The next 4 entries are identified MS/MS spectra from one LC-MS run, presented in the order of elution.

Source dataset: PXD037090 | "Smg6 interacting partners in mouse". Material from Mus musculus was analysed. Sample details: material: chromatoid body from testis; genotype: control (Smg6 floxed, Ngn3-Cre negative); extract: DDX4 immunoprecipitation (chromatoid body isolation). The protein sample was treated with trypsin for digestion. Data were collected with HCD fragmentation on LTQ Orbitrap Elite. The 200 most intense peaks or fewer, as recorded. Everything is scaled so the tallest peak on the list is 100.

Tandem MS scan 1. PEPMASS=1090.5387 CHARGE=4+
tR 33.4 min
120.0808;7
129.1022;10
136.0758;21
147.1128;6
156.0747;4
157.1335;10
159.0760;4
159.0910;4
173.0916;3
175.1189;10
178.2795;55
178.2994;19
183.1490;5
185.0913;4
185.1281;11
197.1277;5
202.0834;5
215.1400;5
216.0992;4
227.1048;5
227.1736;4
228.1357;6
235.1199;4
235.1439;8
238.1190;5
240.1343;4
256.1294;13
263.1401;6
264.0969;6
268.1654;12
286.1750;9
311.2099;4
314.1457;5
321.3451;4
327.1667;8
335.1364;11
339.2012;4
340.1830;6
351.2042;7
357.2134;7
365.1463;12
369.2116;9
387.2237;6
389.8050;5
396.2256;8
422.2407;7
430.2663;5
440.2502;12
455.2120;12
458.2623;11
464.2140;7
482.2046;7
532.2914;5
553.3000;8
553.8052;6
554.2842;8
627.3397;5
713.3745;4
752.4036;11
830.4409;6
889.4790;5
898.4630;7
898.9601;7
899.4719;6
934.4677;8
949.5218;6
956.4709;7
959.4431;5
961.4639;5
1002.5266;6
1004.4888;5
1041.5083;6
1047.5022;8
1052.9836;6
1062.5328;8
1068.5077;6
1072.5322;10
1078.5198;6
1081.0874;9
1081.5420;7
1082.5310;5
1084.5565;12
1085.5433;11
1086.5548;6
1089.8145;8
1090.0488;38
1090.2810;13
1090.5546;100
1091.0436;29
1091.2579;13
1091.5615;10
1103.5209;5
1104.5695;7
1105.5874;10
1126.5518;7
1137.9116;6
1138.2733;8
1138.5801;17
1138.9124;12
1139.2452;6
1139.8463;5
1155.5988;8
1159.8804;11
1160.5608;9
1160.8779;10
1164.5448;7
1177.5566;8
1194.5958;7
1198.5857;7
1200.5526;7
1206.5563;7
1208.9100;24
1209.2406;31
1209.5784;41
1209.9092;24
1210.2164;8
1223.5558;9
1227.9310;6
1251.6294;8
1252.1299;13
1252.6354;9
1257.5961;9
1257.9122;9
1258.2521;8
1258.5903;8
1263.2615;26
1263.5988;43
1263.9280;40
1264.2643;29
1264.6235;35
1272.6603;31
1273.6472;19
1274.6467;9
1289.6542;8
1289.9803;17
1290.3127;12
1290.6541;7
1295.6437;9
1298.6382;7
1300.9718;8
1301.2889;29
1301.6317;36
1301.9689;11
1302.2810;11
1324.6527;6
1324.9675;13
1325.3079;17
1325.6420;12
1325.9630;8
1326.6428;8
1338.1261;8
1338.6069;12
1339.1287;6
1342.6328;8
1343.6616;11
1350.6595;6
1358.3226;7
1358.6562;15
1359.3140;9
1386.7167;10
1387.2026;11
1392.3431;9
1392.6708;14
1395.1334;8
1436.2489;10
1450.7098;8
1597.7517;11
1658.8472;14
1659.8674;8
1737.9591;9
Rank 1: LATTALYFTYSALEEEMDRNKDHPAFAPLYFPTELHR via the M+1 peak
How sure: highly likely
Modified residues: none
Molecular formula: C200H293N49O59S
Bonds covered: 16 of 36
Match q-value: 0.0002
Observed mass: 4358.126 Da (M+1 peak)
Labelled peaks:
120.0808 → imm. F
136.0758 → imm. Y
157.1335 → a2
175.1189 → y1
185.1281 → b2
268.1654 → b3-H2O
286.1750 → b3
369.2116 → b4-H2O
387.2237 → b4
430.2663 → a5
440.2502 → b5-H2O
458.2623 → b5
752.4036 → y6
898.4630 → y15(2+)
898.9601 → y15(2+)+i
1062.5328 → y8
1090.2810 → prec(4+)
1103.5209 → b19(2+)
1159.8804 → y29(3+)
1160.5608 → b20(2+)
1208.9100 → y30(3+)
1209.2406 → y30(3+)+i
1209.5784 → y30(3+)+2i
1209.9092 → y30(3+)+3i
1263.2615 → y31(3+)
1263.5988 → y31(3+)+i
1263.9280 → y31(3+)+2i
1264.2643 → y31(3+)+3i
1272.6603 → y10
1300.9718 → y32(3+)
1324.6527 → y33(3+)
1342.6328 → y22(2+)
1350.6595 → b23(2+)
1358.3226 → y34(3+)
1358.6562 → y34(3+)+i
1658.8472 → y14

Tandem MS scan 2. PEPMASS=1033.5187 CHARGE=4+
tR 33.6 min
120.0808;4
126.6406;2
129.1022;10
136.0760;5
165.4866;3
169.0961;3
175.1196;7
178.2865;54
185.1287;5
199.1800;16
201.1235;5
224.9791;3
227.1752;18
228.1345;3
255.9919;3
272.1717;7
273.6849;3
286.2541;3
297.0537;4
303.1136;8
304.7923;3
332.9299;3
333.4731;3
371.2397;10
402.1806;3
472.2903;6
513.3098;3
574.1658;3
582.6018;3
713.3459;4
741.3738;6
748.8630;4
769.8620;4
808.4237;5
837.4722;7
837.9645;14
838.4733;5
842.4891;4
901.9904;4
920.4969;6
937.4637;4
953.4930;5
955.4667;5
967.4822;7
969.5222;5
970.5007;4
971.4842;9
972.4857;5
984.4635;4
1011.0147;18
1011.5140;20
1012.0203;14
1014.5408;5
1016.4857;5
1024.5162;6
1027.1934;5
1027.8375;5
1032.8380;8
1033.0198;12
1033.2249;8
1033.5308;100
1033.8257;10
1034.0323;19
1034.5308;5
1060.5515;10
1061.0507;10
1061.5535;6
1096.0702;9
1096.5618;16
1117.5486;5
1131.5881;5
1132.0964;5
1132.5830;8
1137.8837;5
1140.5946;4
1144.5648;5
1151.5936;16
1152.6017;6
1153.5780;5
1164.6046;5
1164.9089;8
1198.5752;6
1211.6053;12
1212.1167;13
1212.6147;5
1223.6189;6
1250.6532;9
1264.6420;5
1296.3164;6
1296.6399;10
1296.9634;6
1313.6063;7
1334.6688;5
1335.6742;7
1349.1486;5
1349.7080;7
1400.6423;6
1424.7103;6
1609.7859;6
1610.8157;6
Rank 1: IITVEDHYPEGGIGGAVC(+57.02)AAVSMEPNIVVHNLAVMDVPR via the M+1 peak
How sure: almost certain
Modified residues: carbamidomethylation on C18
Molecular formula: C180H289N49O56S3
Bonds covered: 18 of 38
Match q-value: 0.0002
Observed mass: 4130.046 Da (M+1 peak)
Labelled peaks:
136.0760 → imm. Y
175.1196 → y1
199.1800 → a2
227.1752 → b2
228.1345 → internal GGI
272.1717 → y2
303.1136 → internal C(+57.02)AA
371.2397 → y3
402.1806 → internal AVC(+57.02)A
741.3738 → b14(2+)
808.4237 → b7
901.9904 → y16(2+)
971.4842 → b8
972.4857 → b8+i
1011.0147 → y18(2+)
1011.5140 → y18(2+)+i
1012.0203 → y18(2+)+2i
1014.5408 → y9
1060.5515 → y19(2+)
1061.0507 → y19(2+)+i
1061.5535 → y19(2+)+2i
1096.0702 → y20(2+)
1131.5881 → y21(2+)
1132.0964 → y21(2+)+i
1151.5936 → y10
1152.6017 → y10+i
1211.6053 → y22(2+)
1212.1167 → y22(2+)+i
1212.6147 → y22(2+)+2i
1250.6532 → y11
1424.7103 → b13
1609.7859 → b16

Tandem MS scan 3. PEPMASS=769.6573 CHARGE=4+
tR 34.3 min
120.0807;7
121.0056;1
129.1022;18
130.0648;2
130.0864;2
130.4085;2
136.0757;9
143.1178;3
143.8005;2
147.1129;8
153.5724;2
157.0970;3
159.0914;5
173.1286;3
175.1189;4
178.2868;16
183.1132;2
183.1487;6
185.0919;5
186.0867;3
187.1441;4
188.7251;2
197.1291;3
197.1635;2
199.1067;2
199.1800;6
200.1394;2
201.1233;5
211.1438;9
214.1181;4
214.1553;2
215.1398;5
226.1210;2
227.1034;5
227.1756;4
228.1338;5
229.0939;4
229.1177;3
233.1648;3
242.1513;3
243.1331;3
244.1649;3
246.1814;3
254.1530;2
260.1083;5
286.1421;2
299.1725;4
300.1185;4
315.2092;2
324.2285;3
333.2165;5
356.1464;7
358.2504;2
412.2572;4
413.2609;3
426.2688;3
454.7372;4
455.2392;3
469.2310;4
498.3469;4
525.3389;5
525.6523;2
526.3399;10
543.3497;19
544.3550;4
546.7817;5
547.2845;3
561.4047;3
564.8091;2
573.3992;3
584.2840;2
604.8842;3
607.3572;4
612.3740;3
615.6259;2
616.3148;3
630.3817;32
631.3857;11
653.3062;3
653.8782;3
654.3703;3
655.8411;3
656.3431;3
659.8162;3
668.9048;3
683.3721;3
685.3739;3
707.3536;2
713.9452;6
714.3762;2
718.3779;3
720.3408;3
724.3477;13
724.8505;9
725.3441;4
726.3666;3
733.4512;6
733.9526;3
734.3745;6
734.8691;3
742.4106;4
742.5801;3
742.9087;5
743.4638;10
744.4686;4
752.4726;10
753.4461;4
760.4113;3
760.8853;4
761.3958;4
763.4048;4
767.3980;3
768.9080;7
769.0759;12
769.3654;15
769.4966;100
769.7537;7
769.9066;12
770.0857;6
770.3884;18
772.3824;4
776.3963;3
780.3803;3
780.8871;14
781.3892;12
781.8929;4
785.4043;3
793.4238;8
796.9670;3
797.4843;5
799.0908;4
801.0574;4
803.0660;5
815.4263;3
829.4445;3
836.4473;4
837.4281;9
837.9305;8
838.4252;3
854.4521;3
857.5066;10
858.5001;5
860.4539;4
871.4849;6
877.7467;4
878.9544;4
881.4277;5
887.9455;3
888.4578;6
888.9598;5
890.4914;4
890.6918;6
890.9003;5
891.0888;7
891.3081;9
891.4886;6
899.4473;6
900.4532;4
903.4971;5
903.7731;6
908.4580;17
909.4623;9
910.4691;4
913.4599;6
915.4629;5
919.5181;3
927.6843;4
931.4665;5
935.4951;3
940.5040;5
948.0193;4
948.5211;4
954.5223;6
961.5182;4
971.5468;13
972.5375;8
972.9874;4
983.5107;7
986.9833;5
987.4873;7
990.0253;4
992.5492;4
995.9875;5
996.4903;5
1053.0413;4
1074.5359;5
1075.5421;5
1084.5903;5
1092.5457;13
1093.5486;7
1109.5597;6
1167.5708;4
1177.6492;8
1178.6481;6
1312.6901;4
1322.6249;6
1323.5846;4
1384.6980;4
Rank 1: KHLEVWDPSPEEIITSEINNLSPLSVK via the M+1 peak
How sure: almost certain
Modified residues: none
Molecular formula: C138H220N34O45
Bonds covered: 19 of 26
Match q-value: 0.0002
Observed mass: 3074.600 Da (M+1 peak)
Labelled peaks:
129.1022 → y1-H2O
130.0864 → y1-NH3
147.1129 → y1
159.0914 → imm. W
215.1398 → y4-NH3(2+)
246.1814 → y2
300.1185 → internal DPS
333.2165 → y3
356.1464 → internal PEE
454.7372 → b7(2+)
455.2392 → b7(2+)+i
469.2310 → internal PEEI
525.3389 → y5-H2O
526.3399 → y5-H2O+i
543.3497 → y5
544.3550 → y5+i
546.7817 → b9(2+)
547.2845 → b9(2+)+i
607.3572 → b5
612.3740 → y6-H2O
630.3817 → y6
631.3857 → y6+i
659.8162 → b11(2+)
724.3477 → b12(2+)
724.8505 → b12(2+)+i
743.4638 → y7
744.4686 → y7+i
772.3824 → b13-NH3(2+)
776.3963 → b6-NH3
780.8871 → b13(2+)
781.3892 → b13(2+)+i
781.8929 → b13(2+)+2i
793.4238 → b6
837.4281 → b14(2+)
837.9305 → b14(2+)+i
838.4252 → b14(2+)+2i
857.5066 → y8
878.9544 → b15-H2O(2+)
887.9455 → b15(2+)
908.4580 → b7
909.4623 → b7+i
910.4691 → b7+2i
931.4665 → b16(2+)
954.5223 → y9-NH3
971.5468 → y9
983.5107 → y18-NH3(2+)
986.9833 → b17-H2O(2+)
987.4873 → b17-H2O(2+)+i
995.9875 → b17(2+)
996.4903 → b17(2+)+i
1074.5359 → b9-H2O
1075.5421 → b9-H2O+i
1092.5457 → b9
1093.5486 → b9+i
1109.5597 → b19(2+)

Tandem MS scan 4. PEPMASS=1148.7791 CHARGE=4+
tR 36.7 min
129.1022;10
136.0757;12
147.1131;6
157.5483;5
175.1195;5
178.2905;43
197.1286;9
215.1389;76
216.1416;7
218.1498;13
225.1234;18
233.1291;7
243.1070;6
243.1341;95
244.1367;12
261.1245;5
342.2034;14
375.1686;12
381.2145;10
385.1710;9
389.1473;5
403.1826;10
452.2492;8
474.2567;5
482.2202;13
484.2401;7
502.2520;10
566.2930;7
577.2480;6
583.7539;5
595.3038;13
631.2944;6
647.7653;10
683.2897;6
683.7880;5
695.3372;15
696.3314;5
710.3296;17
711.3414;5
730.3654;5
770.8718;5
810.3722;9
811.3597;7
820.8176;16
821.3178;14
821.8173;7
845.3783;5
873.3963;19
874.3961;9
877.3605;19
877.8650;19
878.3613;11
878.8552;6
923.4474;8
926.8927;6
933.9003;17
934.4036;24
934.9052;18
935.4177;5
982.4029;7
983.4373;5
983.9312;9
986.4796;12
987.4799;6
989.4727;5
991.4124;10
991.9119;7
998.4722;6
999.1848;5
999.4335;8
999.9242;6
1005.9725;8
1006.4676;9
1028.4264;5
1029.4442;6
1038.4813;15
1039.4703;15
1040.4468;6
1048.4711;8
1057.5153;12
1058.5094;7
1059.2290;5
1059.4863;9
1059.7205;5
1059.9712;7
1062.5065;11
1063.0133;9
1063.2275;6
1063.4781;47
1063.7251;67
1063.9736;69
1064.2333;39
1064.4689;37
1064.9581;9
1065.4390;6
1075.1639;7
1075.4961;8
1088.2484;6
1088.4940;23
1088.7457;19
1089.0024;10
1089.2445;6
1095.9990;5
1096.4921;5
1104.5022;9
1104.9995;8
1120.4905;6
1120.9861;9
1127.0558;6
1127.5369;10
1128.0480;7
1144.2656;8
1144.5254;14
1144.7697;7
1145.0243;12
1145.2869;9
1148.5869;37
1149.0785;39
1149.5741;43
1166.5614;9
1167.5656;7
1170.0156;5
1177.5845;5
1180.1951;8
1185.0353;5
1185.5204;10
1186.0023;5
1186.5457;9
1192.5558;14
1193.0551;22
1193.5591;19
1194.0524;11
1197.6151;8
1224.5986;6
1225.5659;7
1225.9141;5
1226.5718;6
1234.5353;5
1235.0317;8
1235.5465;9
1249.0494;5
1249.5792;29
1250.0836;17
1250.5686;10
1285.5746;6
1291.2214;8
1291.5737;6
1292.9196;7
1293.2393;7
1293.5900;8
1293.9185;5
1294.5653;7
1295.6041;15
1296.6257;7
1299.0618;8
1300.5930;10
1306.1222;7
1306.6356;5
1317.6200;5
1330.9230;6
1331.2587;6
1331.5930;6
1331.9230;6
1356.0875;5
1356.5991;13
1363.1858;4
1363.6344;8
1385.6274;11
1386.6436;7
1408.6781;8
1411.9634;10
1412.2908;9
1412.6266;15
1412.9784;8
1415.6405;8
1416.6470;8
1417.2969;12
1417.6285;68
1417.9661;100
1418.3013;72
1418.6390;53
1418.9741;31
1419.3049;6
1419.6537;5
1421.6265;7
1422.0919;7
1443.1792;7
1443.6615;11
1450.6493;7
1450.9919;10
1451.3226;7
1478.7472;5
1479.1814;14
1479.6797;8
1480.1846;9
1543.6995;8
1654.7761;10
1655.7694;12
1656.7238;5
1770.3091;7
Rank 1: EIVPYNMAHNAEHEAC(+57.02)DLLMEIEQVDMLEKDIDENAYAK via the M+1 peak
How sure: highly likely
Modified residues: carbamidomethylation on C16
Molecular formula: C196H304N50O69S4
Bonds covered: 22 of 38
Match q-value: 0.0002
Observed mass: 4591.087 Da (M+1 peak)
Labelled peaks:
129.1022 → y1-H2O
136.0757 → imm. Y
147.1131 → y1
215.1389 → a2
216.1416 → a2+i
218.1498 → y2
225.1234 → b2-H2O
243.1341 → b2
244.1367 → b2+i
342.2034 → b3
375.1686 → internal PYN
381.2145 → y3
389.1473 → internal C(+57.02)DL
452.2492 → y4
566.2930 → y5
577.2480 → internal PYNMA
695.3372 → y6
696.3314 → y12-NH3(2+)
810.3722 → y7
845.3783 → b15-NH3(2+)
923.4474 → y8
933.9003 → b16(2+)
934.4036 → b16(2+)+i
934.9052 → b16(2+)+2i
982.4029 → b17-H2O(2+)
991.4124 → b17(2+)
991.9119 → b17(2+)+i
1005.9725 → y17(2+)
1006.4676 → y17(2+)+i
1038.4813 → y9
1062.5065 → y18(2+)
1063.0133 → y18(2+)+i
1063.2275 → y36(4+)
1063.4781 → y36(4+)+i
1063.7251 → y36(4+)+2i
1063.9736 → y36(4+)+3i
1095.9990 → b19-NH3(2+)
1096.4921 → b19-NH3(2+)+i
1104.5022 → b19(2+)
1104.9995 → b19(2+)+i
1144.2656 → prec-NH3(4+)
1144.5254 → prec-NH3(4+)+i
1144.7697 → prec-NH3(4+)+2i
1145.0243 → prec-NH3(4+)+3i
1166.5614 → y10
1167.5656 → y10+i
1170.0156 → b20(2+)
1192.5558 → y20(2+)
1193.0551 → y20(2+)+i
1193.5591 → y20(2+)+2i
1194.0524 → y20(2+)+3i
1234.5353 → b21(2+)
1235.0317 → b21(2+)+i
1295.6041 → y11
1296.6257 → y22-H2O(2+)
1408.6781 → y12
1417.2969 → y36(3+)
1417.6285 → y36(3+)+i
1417.9661 → y36(3+)+2i
1418.3013 → y36(3+)+3i
1443.1792 → y24(2+)
1654.7761 → y14
1655.7694 → y14+i